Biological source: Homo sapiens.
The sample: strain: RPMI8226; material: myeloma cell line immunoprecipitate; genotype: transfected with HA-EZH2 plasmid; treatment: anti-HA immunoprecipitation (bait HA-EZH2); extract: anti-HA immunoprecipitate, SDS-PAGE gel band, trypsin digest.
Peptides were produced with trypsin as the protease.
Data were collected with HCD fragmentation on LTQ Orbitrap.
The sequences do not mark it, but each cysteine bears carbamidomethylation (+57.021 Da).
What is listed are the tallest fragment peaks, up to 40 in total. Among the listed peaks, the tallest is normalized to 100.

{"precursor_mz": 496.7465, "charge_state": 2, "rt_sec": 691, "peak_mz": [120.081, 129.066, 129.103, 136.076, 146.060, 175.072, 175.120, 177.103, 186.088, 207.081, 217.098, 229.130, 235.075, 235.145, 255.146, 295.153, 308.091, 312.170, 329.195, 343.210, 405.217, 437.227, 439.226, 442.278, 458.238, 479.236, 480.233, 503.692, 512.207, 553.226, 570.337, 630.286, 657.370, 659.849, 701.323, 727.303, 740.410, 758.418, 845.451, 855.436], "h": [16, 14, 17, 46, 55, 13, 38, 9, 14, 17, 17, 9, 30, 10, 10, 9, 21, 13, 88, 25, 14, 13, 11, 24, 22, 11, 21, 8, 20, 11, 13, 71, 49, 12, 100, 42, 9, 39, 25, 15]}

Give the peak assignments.
175.120 [y(1)], 329.195 [y(3)], 442.278 [y(4)], 570.337 [y(5)], 657.370 [y(6)], 758.418 [y(7)], 845.451 [y(8)], 235.075 [b(2)], 312.170 [y(3)-NH3], 740.410 [y(7)-H2O], 207.081 [a(2)]

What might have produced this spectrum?
M[Oxidation]STSQIPGR (99%)

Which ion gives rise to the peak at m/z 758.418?
The peak at m/z 758.418 comes from y(7), that is, the last 7 residues (TSQIPGR), charge 1+.

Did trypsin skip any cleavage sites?
Zero missed sites.

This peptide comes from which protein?
Casein kinase I isoform delta (CSNK1D, P48730), residues 395 to 403.